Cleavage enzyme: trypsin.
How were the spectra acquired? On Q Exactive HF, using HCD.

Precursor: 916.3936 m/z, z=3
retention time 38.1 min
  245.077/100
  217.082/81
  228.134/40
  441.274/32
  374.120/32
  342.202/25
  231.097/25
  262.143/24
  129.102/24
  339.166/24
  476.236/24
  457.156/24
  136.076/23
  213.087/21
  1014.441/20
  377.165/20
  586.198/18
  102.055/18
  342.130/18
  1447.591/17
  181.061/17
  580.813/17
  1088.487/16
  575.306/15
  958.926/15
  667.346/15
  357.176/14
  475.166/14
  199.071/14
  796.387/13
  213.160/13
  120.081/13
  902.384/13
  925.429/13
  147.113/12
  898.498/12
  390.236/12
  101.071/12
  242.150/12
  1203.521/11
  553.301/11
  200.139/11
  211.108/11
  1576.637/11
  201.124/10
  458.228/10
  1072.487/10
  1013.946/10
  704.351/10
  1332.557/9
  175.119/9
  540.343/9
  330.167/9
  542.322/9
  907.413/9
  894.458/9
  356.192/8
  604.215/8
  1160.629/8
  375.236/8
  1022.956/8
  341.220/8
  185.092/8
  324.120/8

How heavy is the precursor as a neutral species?
Multiplying (m/z − 1.00728) by 3 gives a neutral mass of 2746.159 Da.

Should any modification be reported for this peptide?
No, there is none to report.

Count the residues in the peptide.
Its length is 22 residues.

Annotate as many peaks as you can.
y1 +K 147.113, y2 +D 262.143, y3 +K 390.236, y4 +Y 553.301, y5 +N 667.346, y6 +E 796.387, y7 +E 925.429, y8 +Y 1088.487, y9 +D 1203.521, y10 +E 1332.557, y11 +D 1447.591, y12 +E 1576.637, y14(2+) +NL 902.384, y15(2+) +L 958.926, y16(2+) +Q 1022.956, y17(2+) +V 1072.487, b2 +DE 245.077, b3 +E 374.120, b4 +T 475.166, b5 +E 604.215, y1-H2O 129.102, y7-H2O 907.413, y16-H2O(2+) 1013.946, y16-NH3(2+) 1014.441, b4-H2O 457.156, b5-H2O 586.198, a2 217.082, VQ-CO internal 200.139, ET-H2O internal 213.087, VQ internal 228.134, ET internal 231.097, QL internal 242.150, TEV internal 330.167, EVQ-H2O internal 339.166, VQL internal 341.220, QLN internal 356.192, EVQ internal 357.176, TEVQ internal 458.228, Imm-Q 101.071, Imm-E 102.055, Imm-Y 136.076

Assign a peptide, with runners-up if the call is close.
DEETEVQLNLEDEDYEENYKDK
Confidence: 0.99
Competing matches: none in contention

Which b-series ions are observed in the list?
b2, b3, b4 and b5.

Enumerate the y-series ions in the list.
y1, y2, y3, y4, y5, y6, y7, y8, y9, y10, y11, y12, y14, y15, y16 and y17.